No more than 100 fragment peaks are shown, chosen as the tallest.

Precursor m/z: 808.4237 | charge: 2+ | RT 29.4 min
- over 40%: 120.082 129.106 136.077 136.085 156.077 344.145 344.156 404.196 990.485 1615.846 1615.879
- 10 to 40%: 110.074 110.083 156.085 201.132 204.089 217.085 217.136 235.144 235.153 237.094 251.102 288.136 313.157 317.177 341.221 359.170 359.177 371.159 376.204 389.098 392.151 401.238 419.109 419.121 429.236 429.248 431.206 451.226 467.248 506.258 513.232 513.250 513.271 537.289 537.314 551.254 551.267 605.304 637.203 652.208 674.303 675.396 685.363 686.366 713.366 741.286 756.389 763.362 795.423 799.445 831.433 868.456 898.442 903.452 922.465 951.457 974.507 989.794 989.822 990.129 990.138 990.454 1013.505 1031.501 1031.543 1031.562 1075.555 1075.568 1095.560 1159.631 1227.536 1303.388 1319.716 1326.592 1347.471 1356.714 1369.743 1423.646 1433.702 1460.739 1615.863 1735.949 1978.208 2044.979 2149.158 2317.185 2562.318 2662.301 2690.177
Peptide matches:
1) LDDLKGAFASLSELH 0.99
PTMs: none | Precursor mass error: +4.6 ppm | Matched intensity: 17% | Bond coverage: 8 of 14 | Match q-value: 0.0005 | Protein match: Hemoglobin fetal subunit beta (P02081) | Protein positions: 77-91 | Precursor neutral mass: 1614.833 Da | Order not fixed by the main ion series: L1-D3, S10-L14
Annotation: Imm-H 110.074, Imm-F 120.082, y_1 156.077, b_3 344.145, y_6 685.363, y_7 756.389, y_8 903.452, y_9 974.507, y_10-H2O 1013.505, y_10 1031.501, y_11 1159.631, b_14 1460.739

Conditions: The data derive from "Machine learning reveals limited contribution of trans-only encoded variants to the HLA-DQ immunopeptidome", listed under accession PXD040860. Sample: Homo sapiens. Recorded for this sample: run type: fraction series; strain: IHW09090; material: HLA-homozygous B lymphoblastoid cells; medium: RPMI with 15% fetal bovine serum and sodium pyruvate; extract: HLA-DQ-bound peptides (SPVL3 antibody affinity eluate); fraction: RP-HPLC fraction 24. Proteolytic digestion was not part of the sample preparation. Acquisition instrument: TripleTOF 5600.